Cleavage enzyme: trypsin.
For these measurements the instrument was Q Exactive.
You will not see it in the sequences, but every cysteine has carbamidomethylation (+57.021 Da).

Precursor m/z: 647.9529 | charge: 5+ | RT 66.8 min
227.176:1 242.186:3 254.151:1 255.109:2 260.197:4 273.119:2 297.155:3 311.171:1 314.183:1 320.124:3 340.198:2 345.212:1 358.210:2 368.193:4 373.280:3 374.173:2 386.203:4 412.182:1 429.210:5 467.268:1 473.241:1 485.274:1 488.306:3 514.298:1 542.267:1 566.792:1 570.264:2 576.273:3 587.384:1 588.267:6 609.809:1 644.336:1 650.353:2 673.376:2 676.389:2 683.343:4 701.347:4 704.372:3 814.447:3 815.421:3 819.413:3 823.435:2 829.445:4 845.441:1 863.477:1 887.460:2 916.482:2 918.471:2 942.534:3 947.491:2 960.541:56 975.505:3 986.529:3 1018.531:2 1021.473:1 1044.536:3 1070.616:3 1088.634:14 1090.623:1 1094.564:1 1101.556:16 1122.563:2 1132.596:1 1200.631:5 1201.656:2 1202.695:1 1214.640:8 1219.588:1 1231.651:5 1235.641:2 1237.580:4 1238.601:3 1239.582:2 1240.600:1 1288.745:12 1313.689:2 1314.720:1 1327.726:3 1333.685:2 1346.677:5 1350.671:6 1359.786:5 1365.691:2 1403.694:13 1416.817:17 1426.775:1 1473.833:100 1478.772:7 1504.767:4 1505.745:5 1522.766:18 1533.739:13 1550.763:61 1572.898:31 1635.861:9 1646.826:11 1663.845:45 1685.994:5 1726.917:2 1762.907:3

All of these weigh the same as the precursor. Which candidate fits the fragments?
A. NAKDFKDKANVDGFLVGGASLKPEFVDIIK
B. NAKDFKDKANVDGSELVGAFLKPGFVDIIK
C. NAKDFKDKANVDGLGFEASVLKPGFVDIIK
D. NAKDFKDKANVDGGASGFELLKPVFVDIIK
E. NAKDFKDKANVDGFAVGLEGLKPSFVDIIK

A (NAKDFKDKANVDGFLVGGASLKPEFVDIIK). Matched b and y fragment ions: 27 for A, 16 for B, 16 for C, 16 for D and 18 for E.

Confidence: confident
Peak annotations:
227.18: internal-II
242.19: y2-H2O+
260.20: y2+
273.12: internal-GGAS
297.16: b3-NH3+
314.18: b3+
320.12: internal-DGF
373.28: y3+
374.17: internal-PEF
412.18: b4-NH3+
429.21: b4+
473.24: internal-PEFV
488.31: y4+
566.79: b10++
576.27: b5+
587.38: y5+
588.27: internal-PEFVD
701.35: internal-PEFVDI
704.37: b6+
819.41: b7+
863.48: y7+
942.53: y8-H2O+
947.49: b8+
960.54: y8+
1018.53: b9+
1070.62: y9-H2O+
1088.63: y9+
1231.65: b11+
1288.75: y11+
1346.68: b12+
1359.79: y12+
1403.69: b13+
1416.82: y13+
1473.83: y14+
1522.77: a14+
1533.74: b14-NH3+
1550.76: b14+
1572.90: y15+
1635.86: a15+
1646.83: b15-NH3+
1663.85: b15+
1685.99: y16+
1762.91: b16+